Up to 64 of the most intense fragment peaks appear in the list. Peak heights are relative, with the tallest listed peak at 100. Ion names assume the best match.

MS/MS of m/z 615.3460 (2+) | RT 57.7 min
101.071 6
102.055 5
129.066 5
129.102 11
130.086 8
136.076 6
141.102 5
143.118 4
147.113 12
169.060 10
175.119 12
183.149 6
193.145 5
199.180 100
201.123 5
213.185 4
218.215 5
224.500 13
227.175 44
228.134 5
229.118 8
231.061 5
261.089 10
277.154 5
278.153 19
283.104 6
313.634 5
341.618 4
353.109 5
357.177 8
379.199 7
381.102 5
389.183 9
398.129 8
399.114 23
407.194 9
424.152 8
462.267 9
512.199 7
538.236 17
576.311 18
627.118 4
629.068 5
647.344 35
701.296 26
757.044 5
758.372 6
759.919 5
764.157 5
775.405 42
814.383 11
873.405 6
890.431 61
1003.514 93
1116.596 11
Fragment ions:
- 175.119: y1
- 462.267: y4
- 576.311: y5
- 647.344: y6
- 775.405: y7
- 890.431: y8
- 1003.514: y9
- 1116.596: y10
- 227.175: b2
- 758.372: y7-NH3
- 379.199: y7-H2O++
- 873.405: y8-NH3
- 199.180: a2
- 201.123: SI internal
- 229.118: LD internal
- 357.177: LDQ internal
- 101.071: imm Q
Peptide call: ILLDQANSSIR 0.99
Mods: none
Chemical formula: C52H92N16O18
Calculated monoisotopic mass: 1228.6776 Da
Error: -0.1 ppm
Matched intensity: 61%
Bond coverage: 8 of 10
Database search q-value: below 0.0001
Measured neutral mass: 1228.677 Da

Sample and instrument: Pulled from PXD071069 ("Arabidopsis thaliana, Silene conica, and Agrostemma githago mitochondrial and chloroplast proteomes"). Conditions of this sample: organism: Arabidopsis thaliana; strain: Col-0; material: purified chloroplasts from rosette leaves; time: about 9 weeks after sowing; medium: potting mix, short day (10 h light); extract: PreOmics iST lysis, S-trap tryptic digest. Proteins were subjected to digestion with trypsin. Setup: Q Exactive HF, HCD.